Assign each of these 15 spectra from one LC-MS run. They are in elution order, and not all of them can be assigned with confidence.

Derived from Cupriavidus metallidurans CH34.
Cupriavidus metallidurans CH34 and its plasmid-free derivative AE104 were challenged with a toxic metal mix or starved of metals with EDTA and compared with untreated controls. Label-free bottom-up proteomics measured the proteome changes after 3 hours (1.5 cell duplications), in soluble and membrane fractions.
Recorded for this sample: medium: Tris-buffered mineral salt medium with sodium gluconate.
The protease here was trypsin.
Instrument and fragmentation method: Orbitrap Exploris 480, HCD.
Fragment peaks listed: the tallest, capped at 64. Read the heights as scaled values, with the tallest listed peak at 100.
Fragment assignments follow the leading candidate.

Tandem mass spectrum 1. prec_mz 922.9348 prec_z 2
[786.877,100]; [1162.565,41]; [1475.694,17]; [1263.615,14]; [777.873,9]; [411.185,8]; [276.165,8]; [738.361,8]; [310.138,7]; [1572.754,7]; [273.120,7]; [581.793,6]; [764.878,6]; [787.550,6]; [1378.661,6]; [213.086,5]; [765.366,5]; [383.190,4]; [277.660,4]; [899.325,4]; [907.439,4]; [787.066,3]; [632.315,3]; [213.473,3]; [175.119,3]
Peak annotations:
| m/z | ion |
|---|---|
| 175.119 | y1 |
| 276.165 | y2 |
| 907.439 | y8 |
| 1162.565 | y11 |
| 581.793 | y11^2 |
| 1263.615 | y12 |
| 632.315 | y12^2 |
| 1378.661 | y13 |
| 1475.694 | y14 |
| 738.361 | y14^2 |
| 1572.754 | y15 |
| 786.877 | y15^2 |
| 273.120 | b3 |
| 777.873 | y15-H2O^2 |
| 213.086 | internal PD |
| 310.138 | internal PPD |
| 411.185 | internal PPDT |
Proposed peptide: SGQPPDTPSANTSLSETR, fairly confident, 90%
Mass error: +0.1 ppm
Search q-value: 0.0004
Order taken from the database: S1-Q3, P8-A10, N11-E16

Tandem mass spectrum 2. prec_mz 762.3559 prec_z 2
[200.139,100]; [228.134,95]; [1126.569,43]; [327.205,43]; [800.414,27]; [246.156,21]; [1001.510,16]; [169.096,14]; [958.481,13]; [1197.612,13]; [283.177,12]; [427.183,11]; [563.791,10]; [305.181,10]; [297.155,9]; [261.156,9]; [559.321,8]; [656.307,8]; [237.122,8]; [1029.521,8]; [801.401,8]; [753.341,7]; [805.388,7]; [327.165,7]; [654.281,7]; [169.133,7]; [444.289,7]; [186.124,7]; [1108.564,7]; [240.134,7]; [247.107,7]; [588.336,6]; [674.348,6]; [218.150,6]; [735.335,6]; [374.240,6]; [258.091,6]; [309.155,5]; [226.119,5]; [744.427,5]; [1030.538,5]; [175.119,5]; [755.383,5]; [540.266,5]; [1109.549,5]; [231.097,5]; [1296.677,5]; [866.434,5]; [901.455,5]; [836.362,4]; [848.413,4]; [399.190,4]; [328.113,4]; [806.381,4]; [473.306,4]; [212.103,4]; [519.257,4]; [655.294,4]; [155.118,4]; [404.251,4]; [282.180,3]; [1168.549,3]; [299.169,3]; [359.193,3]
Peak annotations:
| m/z | ion |
|---|---|
| 175.119 | y1 |
| 444.289 | y4 |
| 559.321 | y5 |
| 674.348 | y6 |
| 805.388 | y7 |
| 1001.510 | y9 |
| 247.107 | b2-H2O |
| 237.122 | a2 |
Proposed peptide: YTEEPVMN(deam)DGVLR, fairly confident, 85%
Mass error: -0.1 ppm
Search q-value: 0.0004
Order taken from the database: Y1-E4, P5-V6, G10-L12

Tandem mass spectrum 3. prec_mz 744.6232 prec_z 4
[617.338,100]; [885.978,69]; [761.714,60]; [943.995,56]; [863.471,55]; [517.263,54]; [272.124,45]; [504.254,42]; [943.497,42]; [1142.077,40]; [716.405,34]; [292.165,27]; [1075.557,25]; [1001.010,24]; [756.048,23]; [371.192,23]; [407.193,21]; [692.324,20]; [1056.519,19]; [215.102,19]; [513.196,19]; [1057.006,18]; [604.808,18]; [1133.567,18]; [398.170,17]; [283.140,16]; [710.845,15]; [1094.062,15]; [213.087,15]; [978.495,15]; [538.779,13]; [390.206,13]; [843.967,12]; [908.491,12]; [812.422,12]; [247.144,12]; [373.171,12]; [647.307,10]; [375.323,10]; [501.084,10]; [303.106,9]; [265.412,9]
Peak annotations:
| m/z | ion |
|---|---|
| 390.206 | y3 |
| 504.254 | y4 |
| 617.338 | y5 |
| 716.405 | y6 |
| 863.471 | y7 |
| 978.495 | y8 |
| 1075.557 | y9 |
| 885.978 | y15^2 |
| 943.497 | y16^2 |
| 1001.010 | y17^2 |
| 1142.077 | y20^2 |
| 761.714 | y20^3 |
| 292.165 | b2 |
| 407.193 | b3 |
| 692.324 | b6 |
| 1056.519 | b19^2 |
| 1133.567 | y20-NH3^2 |
| 213.087 | internal PD |
| 215.102 | internal DV |
| 247.144 | internal FV |
| 272.124 | internal DVG |
| 283.140 | internal PGQ |
| 513.196 | internal PGQDN(deam) |
| 943.995 | y16^2 13C |
Proposed peptide: YKDVGEPGQDN(deam)SKRPLNPDFVLNQSR as its M+1 isotope, leaning, 80%; else YKDVGEPGQDNSKRPLN(deam)PDFVLNQSR as its M+1 isotope, doubtful, 10%

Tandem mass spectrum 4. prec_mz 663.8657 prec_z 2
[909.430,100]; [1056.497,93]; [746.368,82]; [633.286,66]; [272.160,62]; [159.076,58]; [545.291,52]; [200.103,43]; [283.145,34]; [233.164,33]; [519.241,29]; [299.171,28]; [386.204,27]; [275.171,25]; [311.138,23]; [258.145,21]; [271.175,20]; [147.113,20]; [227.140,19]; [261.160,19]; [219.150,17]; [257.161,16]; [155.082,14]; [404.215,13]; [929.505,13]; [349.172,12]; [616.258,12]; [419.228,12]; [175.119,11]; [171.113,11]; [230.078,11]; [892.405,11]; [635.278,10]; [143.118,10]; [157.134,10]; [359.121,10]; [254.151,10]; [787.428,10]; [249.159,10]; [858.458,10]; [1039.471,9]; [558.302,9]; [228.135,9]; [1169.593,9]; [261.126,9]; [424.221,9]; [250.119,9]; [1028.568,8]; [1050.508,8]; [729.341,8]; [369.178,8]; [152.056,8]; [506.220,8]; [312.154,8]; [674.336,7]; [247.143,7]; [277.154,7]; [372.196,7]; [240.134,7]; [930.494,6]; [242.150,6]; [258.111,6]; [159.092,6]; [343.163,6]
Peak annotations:
| m/z | ion |
|---|---|
| 147.113 | y1 |
| 349.172 | y3 |
| 545.291 | y5 |
| 674.336 | y6 |
| 787.428 | y7 |
| 858.458 | y8 |
| 929.505 | y9 |
| 1028.568 | y10 |
| 200.103 | b3 |
| 299.171 | b4 |
| 271.175 | a4 |
Proposed peptide: GAAVVAALQ(deam)PVDSK, confident, 99%
Mass error: -1.7 ppm
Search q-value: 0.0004
Order taken from the database: G1-A3, P10-V11, D12-S13

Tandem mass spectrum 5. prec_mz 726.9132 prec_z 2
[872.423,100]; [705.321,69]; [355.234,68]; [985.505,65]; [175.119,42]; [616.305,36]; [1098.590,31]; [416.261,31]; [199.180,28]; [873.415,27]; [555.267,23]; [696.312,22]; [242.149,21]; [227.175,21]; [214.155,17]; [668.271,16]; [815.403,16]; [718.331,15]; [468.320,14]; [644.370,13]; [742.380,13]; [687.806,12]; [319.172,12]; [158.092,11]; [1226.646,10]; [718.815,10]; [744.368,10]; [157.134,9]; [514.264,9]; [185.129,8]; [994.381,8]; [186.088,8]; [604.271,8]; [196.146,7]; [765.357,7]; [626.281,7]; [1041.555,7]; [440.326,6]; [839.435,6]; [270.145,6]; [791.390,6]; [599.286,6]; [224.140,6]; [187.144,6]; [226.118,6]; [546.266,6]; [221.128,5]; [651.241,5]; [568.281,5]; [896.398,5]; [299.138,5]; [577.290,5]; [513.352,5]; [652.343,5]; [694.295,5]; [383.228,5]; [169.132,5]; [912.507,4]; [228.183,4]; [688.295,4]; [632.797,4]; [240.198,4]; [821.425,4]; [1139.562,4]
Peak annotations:
| m/z | ion |
|---|---|
| 175.119 | y1 |
| 319.172 | y3 |
| 616.305 | y6 |
| 744.368 | y7 |
| 815.403 | y8 |
| 872.423 | y9 |
| 985.505 | y10 |
| 1098.590 | y11 |
| 1226.646 | y12 |
| 227.175 | b2 |
| 355.234 | b3 |
| 468.320 | b4 |
| 158.092 | y1-NH3 |
| 199.180 | a2 |
| 440.326 | a4 |
| 214.155 | internal IQ-CO |
| 226.118 | internal QP |
| 242.149 | internal IQ |
Proposed peptide: LIQIIGAQPAEGSR, confident, 99%
Mass error: +1.5 ppm
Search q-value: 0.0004
Order taken from the database: P9-E11, G12-S13

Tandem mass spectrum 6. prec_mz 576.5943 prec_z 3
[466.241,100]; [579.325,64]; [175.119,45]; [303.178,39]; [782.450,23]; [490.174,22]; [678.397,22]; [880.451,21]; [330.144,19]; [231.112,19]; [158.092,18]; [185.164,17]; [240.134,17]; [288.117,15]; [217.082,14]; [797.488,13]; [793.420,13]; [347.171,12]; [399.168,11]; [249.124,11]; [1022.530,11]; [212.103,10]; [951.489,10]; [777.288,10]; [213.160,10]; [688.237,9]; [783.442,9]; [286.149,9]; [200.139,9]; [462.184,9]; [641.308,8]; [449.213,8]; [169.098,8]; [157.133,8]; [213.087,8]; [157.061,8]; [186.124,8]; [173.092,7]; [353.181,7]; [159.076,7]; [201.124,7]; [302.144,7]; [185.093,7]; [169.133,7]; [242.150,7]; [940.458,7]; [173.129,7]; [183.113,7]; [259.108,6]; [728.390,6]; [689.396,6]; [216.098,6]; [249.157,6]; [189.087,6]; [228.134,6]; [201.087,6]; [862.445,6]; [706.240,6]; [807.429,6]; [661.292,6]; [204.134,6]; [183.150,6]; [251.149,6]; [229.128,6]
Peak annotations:
| m/z | ion |
|---|---|
| 175.119 | y1 |
| 303.178 | y3 |
| 466.241 | y4 |
| 579.325 | y5 |
| 678.397 | y6 |
| 793.420 | y7 |
| 880.451 | y8 |
| 951.489 | y9 |
| 1022.530 | y10 |
| 259.108 | b2 |
| 330.144 | b3 |
| 490.174 | b4 |
| 777.288 | b7 |
| 158.092 | y1-NH3 |
| 229.128 | y2-NH3 |
| 286.149 | y3-NH3 |
| 449.213 | y4-NH3 |
| 862.445 | y8-H2O |
| 688.237 | b6-H2O |
| 231.112 | a2 |
| 462.184 | a4 |
| 159.076 | internal AS |
| 173.092 | internal EA-CO |
| 185.164 | internal VI-CO |
| 189.087 | internal SE-CO |
| 201.087 | internal EA |
| 213.160 | internal VI |
| 217.082 | internal SE |
| 288.117 | internal SEA |
Proposed peptide: (pyro)-EFAC(cam)SEAASDVIYGAR, leaning, 75%

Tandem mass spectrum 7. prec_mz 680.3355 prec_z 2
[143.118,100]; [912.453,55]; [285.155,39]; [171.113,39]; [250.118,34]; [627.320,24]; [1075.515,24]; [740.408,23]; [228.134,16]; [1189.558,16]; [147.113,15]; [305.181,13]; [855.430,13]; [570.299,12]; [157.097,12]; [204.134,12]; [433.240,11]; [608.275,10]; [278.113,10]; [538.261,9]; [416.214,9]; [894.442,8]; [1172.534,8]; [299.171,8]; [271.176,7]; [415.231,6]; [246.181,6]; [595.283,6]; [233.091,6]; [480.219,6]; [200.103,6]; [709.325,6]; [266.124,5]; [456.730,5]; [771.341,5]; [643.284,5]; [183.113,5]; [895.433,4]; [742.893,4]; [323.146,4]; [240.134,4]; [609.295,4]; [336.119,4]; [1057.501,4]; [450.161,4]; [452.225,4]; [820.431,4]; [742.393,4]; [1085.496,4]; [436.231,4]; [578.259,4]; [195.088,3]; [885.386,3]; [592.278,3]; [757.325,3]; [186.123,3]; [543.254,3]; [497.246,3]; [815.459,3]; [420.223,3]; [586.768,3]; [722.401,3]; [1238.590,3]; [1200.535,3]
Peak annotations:
| m/z | ion |
|---|---|
| 147.113 | y1 |
| 204.134 | y2 |
| 305.181 | y3 |
| 433.240 | y4 |
| 570.299 | y5 |
| 627.320 | y6 |
| 740.408 | y7 |
| 855.430 | y8 |
| 912.453 | y9 |
| 456.730 | y9^2 |
| 1075.515 | y10 |
| 538.261 | y10^2 |
| 1189.558 | y11 |
| 595.283 | y11^2 |
| 171.113 | b2 |
| 285.155 | b3 |
| 186.123 | y2-H2O |
| 415.231 | y4-H2O |
| 416.214 | y4-NH3 |
| 894.442 | y9-H2O |
| 895.433 | y9-NH3 |
| 1057.501 | y10-H2O |
| 1172.534 | y11-NH3 |
| 586.768 | y11-NH3^2 |
| 143.118 | a2 |
| 195.088 | internal GH |
| 228.134 | internal IN |
| 250.118 | internal NY-CO |
| 266.124 | internal HQ |
| 278.113 | internal NY |
| 323.146 | internal GHQ |
| 336.119 | internal YGD |
| 436.231 | internal LGHQ |
| 450.161 | internal NYGD |
Proposed peptide: GINYGDLGHQTGK, confident, 99%
Mass error: -1.1 ppm
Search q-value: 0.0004
Order taken from the database: G1-I2

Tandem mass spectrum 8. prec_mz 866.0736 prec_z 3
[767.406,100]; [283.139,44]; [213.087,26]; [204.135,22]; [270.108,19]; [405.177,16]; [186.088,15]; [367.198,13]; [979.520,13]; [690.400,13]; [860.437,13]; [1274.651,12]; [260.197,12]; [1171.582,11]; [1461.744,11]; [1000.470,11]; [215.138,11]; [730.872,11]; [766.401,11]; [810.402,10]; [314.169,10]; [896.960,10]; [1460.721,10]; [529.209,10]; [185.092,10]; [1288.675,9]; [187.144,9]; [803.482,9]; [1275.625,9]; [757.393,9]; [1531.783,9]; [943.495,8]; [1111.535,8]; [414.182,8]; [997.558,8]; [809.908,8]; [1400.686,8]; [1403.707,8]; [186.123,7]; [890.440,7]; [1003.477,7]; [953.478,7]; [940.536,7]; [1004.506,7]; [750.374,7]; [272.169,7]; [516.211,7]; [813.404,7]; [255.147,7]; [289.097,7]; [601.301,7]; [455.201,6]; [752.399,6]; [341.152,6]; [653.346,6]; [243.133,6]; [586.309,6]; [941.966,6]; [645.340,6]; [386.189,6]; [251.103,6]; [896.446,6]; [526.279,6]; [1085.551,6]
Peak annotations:
| m/z | ion |
|---|---|
| 260.197 | y2 |
| 187.144 | y3^2 |
| 690.400 | y6 |
| 803.482 | y7 |
| 940.536 | y8 |
| 997.558 | y9 |
| 1288.675 | y12 |
| 1403.707 | y13 |
| 1460.721 | y14 |
| 730.872 | y14^2 |
| 1531.783 | y15 |
| 766.401 | y15^2 |
| 809.908 | y16^2 |
| 860.437 | y17^2 |
| 941.966 | y18^2 |
| 186.088 | b2 |
| 283.139 | b3 |
| 757.393 | y15-H2O^2 |
| 255.147 | a3 |
| 414.182 | internal PGQM |
Proposed peptide: ANPGQMNYTSAGN(deam)GSFGHLSTELLK as its M+1 isotope, fairly confident, 90%
Order taken from the database: A1-N2, G4-N7, G14-F16, S20-E22, L24-K25

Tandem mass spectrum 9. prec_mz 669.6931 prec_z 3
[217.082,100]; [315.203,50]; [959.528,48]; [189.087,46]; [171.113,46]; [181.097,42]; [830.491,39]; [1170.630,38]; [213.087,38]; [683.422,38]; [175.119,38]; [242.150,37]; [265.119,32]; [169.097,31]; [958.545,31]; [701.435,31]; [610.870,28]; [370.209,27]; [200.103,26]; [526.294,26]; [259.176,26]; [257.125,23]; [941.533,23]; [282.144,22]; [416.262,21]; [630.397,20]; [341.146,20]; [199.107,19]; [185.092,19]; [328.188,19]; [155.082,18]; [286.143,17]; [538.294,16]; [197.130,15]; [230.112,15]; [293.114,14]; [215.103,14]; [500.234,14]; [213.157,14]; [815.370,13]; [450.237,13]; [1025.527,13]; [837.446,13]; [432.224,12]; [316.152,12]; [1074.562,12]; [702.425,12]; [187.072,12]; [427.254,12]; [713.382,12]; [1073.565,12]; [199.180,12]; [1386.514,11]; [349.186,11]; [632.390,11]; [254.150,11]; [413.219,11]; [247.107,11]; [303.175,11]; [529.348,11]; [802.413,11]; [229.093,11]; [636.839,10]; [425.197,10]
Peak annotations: nothing assigned
Proposed peptide: unknown

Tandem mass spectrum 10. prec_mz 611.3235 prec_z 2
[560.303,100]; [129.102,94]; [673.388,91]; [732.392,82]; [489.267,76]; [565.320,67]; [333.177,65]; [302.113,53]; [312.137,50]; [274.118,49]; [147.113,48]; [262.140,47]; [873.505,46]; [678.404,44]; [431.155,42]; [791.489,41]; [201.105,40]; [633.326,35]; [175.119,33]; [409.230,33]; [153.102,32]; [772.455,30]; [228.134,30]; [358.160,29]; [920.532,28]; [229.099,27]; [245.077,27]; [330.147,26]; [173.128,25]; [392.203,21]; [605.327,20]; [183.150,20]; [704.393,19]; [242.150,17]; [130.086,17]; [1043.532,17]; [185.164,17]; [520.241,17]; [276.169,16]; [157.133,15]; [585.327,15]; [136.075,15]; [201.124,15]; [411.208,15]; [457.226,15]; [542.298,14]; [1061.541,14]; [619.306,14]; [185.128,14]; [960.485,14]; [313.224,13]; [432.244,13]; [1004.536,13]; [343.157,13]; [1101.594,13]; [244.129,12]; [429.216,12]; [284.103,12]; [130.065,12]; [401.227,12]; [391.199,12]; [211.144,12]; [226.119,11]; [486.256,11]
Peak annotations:
| m/z | ion |
|---|---|
| 175.119 | y1 |
| 409.230 | y3 |
| 565.320 | y5 |
| 678.404 | y6 |
| 791.489 | y7 |
| 920.532 | y8 |
| 302.113 | b2 |
| 431.155 | b3 |
| 392.203 | y3-NH3 |
| 284.103 | b2-H2O |
| 274.118 | a2 |
| 429.216 | internal WEL |
| 542.298 | internal WELI |
Proposed peptide: DWELIGVPHR, confident, 99%
Mass error: +1.8 ppm
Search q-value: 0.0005
Order taken from the database: D1-W2, G6-V7, P8-H9

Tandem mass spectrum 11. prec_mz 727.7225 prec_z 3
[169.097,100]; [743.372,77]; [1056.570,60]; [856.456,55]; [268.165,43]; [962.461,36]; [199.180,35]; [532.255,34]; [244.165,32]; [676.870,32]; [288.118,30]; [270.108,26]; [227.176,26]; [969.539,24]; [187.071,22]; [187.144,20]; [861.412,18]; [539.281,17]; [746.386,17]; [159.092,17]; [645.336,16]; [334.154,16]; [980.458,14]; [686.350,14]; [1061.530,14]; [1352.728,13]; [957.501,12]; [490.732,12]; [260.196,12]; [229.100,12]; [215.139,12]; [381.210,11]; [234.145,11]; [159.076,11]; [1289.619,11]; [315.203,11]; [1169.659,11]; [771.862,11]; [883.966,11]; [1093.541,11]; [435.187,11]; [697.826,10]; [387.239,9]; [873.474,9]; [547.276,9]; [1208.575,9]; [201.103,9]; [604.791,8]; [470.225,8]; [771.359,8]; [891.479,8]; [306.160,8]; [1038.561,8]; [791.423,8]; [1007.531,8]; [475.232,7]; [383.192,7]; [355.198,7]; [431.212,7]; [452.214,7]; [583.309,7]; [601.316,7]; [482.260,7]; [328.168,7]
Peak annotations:
| m/z | ion |
|---|---|
| 260.196 | y2 |
| 187.144 | y3^2 |
| 1352.728 | y11 |
| 676.870 | y11^2 |
| 883.966 | y14^2 |
| 957.501 | y15^2 |
| 169.097 | b2 |
| 268.165 | b3 |
| 601.316 | b5 |
| 532.255 | internal DPYR |
| 159.092 | imm. W |
Proposed peptide: PAVFWLDPYRPHEAELIK, leaning, 75%

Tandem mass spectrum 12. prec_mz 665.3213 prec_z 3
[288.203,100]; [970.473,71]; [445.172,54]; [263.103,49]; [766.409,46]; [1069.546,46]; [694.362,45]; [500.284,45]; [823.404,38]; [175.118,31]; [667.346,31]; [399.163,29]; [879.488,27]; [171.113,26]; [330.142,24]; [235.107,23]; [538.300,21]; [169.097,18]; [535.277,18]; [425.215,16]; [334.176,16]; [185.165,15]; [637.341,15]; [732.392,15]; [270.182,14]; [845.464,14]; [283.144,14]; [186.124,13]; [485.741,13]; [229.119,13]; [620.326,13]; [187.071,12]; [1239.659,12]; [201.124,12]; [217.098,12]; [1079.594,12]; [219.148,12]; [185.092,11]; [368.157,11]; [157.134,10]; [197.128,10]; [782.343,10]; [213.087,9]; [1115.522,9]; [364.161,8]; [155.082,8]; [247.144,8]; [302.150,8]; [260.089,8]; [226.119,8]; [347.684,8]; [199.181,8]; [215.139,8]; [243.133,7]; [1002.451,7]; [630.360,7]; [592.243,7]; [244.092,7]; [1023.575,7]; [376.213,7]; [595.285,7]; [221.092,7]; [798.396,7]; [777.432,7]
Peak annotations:
| m/z | ion |
|---|---|
| 175.118 | y1 |
| 288.203 | y2 |
| 500.284 | y4 |
| 637.341 | y5 |
| 694.362 | y6 |
| 347.684 | y6^2 |
| 823.404 | y7 |
| 970.473 | y8 |
| 485.741 | y8^2 |
| 1069.546 | y9 |
| 535.277 | y9^2 |
| 1239.659 | y11 |
| 620.326 | y11^2 |
| 330.142 | b3 |
| 445.172 | b4 |
| 592.243 | b5 |
| 155.082 | a2 |
| 302.150 | a3 |
| 171.113 | internal GI |
| 185.092 | internal PD-CO |
| 187.071 | internal EG |
| 201.124 | internal DL-CO |
| 213.087 | internal PD |
| 219.148 | internal VF-CO |
| 221.092 | internal YG |
| 229.119 | internal DL |
| 235.107 | internal FD-CO |
| 247.144 | internal VF |
| 263.103 | internal FD |
| 270.182 | internal GIV |
| 334.176 | internal YGI |
| 368.157 | internal FYG |
Proposed peptide: (pyro)-EAFDFYGIVFEGHPDLR, leaning, 75%

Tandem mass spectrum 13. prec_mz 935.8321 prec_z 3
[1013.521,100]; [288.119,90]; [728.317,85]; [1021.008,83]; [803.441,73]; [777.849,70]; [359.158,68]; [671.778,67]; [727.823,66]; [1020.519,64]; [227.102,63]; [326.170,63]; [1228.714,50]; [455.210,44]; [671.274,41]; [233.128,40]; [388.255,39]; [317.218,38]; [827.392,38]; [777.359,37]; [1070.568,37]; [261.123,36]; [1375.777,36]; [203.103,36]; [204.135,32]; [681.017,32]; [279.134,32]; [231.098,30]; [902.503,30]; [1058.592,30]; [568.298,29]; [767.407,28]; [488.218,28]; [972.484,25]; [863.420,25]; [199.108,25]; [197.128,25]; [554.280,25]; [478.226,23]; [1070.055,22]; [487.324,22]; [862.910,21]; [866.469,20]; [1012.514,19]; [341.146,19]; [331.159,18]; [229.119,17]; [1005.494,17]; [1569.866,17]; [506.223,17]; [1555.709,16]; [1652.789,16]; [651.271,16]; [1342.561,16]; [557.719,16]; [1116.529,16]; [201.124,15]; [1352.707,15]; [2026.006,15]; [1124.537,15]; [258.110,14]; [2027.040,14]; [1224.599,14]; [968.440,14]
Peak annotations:
| m/z | ion |
|---|---|
| 803.441 | y7 |
| 902.503 | y8 |
| 1058.592 | y10 |
| 1228.714 | y12 |
| 1375.777 | y13 |
| 1569.866 | y14 |
| 2026.006 | y18 |
| 1013.521 | y18^2 |
| 1070.055 | y19^2 |
| 197.128 | b2 |
| 326.170 | b3 |
| 554.280 | b5 |
| 455.210 | internal PEVE |
| 568.298 | internal PEVEI |
| 651.271 | internal PAC(cam)QH(cam) |
Proposed peptide: VPEVEILPAC(cam)QH(cam)FGLGVVPYSPIAR, tentative, 40%

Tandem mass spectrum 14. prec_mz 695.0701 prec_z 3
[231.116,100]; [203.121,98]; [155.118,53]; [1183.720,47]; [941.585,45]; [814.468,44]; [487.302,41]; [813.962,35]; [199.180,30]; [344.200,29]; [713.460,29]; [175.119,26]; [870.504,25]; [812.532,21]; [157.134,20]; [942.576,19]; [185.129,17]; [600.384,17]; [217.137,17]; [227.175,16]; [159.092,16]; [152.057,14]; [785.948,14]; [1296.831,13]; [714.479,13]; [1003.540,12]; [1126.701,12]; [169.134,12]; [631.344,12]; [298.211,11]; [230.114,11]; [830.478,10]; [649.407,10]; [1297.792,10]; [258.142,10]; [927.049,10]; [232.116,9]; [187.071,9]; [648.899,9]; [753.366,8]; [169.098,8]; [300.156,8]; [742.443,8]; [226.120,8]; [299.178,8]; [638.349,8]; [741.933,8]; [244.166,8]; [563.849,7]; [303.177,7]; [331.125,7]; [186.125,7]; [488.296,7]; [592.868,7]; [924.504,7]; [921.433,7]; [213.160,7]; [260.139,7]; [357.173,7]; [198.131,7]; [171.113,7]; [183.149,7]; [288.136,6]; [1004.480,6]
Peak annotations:
| m/z | ion |
|---|---|
| 175.119 | y1 |
| 303.177 | y2 |
| 487.302 | y4 |
| 600.384 | y5 |
| 713.460 | y6 |
| 812.532 | y7 |
| 941.585 | y8 |
| 1126.701 | y9 |
| 563.849 | y9^2 |
| 1183.720 | y10 |
| 648.899 | y11^2 |
| 741.933 | y13^2 |
| 813.962 | y15^2 |
| 870.504 | y16^2 |
| 927.049 | y17^2 |
| 231.116 | b2 |
| 344.200 | b3 |
| 203.121 | a2 |
| 157.134 | internal IA-CO |
| 171.113 | internal LG |
| 185.129 | internal IA |
| 187.071 | internal GE |
| 199.180 | internal LL-CO |
| 213.160 | internal VL |
| 227.175 | internal LL |
| 298.211 | internal LIA |
| 300.156 | internal GEL |
| 331.125 | internal GSGE |
| 649.407 | y11^2 13C |
| 814.468 | y15^2 13C |
Proposed peptide: VMLLGSGELGK(cam)EVLIALQR, fairly confident, 90%
Mass error: +0.7 ppm
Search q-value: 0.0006
Order taken from the database: V1-M2, G5-S6, G7-E8, A16-L17

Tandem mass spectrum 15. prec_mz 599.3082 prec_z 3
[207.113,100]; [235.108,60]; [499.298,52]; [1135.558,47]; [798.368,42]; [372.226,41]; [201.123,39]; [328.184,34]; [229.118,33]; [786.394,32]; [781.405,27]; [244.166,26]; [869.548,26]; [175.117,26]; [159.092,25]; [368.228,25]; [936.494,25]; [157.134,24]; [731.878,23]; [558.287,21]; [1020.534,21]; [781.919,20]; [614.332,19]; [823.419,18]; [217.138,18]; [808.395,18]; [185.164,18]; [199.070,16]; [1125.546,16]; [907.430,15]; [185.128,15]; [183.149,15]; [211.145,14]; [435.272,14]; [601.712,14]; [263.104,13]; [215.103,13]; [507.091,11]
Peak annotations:
| m/z | ion |
|---|---|
| 244.166 | y2 |
| 372.226 | y4 |
| 558.287 | y6 |
| 808.395 | y8 |
| 1020.534 | y10 |
| 1135.558 | y11 |
| 731.878 | y14^2 |
| 781.405 | y15^2 |
| 235.108 | b2 |
| 1125.546 | b10 |
| 207.113 | a2 |
| 328.184 | internal VDL |
Proposed peptide: AYVDLVDLVDLADAGPK plus a sodium ion in place of a proton (+21.982 Da), site not determined, fairly confident, 90%